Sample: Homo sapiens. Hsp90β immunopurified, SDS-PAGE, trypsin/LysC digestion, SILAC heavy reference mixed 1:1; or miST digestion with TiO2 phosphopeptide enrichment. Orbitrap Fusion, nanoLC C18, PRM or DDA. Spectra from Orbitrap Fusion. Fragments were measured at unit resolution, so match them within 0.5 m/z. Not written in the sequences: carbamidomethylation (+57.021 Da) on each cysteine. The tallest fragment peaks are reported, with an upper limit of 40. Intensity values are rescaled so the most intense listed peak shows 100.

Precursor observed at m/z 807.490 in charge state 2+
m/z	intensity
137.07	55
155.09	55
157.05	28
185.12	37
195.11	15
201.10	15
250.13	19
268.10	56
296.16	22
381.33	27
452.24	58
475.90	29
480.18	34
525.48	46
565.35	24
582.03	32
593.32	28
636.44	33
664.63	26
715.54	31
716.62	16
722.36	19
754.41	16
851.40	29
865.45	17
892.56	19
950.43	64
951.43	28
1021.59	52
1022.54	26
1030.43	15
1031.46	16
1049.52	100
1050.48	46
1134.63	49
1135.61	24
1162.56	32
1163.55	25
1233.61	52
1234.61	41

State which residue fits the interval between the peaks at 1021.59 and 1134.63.
Observed difference: 113.04. Matching residue: leucine or isoleucine (L/I). Residue mass: 113.08.

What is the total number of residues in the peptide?
15 residues in total.

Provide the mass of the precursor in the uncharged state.
The neutral mass is 1612.965 Da, from (m/z − 1.00728) × 2.

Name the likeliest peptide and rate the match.
ALTGHLEEVVLALLK[Label:13C(6)15N(2)] (confidence 99%)

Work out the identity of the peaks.
y1 +K[Label:13C(6)15N(2)] = 155.09; y3 +LL = 381.33; y4 +A = 452.24; y5 +L = 565.35; y8 +EVV = 892.56; y9 +E = 1021.59; y10 +L = 1134.63; y11++ +H = 636.44; y13++ +TG = 715.54; b2 +AL = 185.12; b5 +TGH = 480.18; b6 +L = 593.32; b7 +E = 722.36; b8 +E = 851.40; b9 +V = 950.43; b9++ = 475.90; b10 +V = 1049.52; b10++ = 525.48; b11 +L = 1162.56; b11++ = 582.03; b12 +A = 1233.61; y1-H2O = 137.07; y2-H2O = 250.13; b10-H2O = 1031.46; a2 = 157.05; y2 or b3-H2O = 268.10; b9 13C = 951.43; y9 13C = 1022.54; b10 13C = 1050.48; y10 13C = 1135.61; b11 13C = 1163.55; b12 13C = 1234.61

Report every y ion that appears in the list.
y1, y3, y4, y5, y8, y9, y10, y11 and y13.

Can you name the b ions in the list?
b2, b5, b6, b7, b8, b9, b10, b11 and b12.

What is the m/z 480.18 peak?
Peak m/z 480.18 -> b5: the first 5 residues (ALTGH), charge 1+.

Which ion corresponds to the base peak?
That's b10 at m/z 1049.52, in other words the first 10 residues (ALTGHLEEVV), charge 1+.